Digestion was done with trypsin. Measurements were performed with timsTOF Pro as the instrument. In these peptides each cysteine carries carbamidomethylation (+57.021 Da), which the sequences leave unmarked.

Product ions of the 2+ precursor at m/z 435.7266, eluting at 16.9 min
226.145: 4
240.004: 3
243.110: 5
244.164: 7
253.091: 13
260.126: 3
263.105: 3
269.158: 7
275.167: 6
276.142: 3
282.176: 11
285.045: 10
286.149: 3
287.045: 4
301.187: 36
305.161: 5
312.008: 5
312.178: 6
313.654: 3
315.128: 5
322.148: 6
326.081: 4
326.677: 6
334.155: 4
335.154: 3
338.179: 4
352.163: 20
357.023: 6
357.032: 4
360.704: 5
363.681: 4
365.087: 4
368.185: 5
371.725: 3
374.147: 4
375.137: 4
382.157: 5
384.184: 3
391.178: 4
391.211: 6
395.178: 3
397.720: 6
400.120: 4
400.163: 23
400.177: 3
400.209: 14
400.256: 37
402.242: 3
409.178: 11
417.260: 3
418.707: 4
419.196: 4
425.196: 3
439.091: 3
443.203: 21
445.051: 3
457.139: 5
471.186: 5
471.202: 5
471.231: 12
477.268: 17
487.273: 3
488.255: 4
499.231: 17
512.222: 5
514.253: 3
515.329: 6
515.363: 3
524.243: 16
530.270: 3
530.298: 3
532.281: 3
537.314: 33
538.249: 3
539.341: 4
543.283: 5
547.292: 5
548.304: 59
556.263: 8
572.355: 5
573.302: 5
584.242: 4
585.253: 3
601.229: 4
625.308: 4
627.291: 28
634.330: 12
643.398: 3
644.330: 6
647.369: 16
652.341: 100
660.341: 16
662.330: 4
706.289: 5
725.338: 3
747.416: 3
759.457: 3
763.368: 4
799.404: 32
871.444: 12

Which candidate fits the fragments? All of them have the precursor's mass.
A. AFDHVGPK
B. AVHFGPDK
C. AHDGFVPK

Final answer: A, AFDHVGPK.

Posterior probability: 99%
Assignments: 652.341 -> y6 | 400.256 -> y4 | 301.187 -> y3 | 537.314 -> y5 | 799.404 -> y7 | 627.291 -> b6 | 400.163 -> int. FDH | 443.203 -> a4 | 352.163 -> int. DHV | 499.231 -> int. FDHV | 400.209 -> y7++ | 634.330 -> y6-H2O | 244.164 -> y2 | 269.158 -> y5++ | 326.677 -> y6++ | 391.211 -> y7-H2O++ | 471.202 -> b4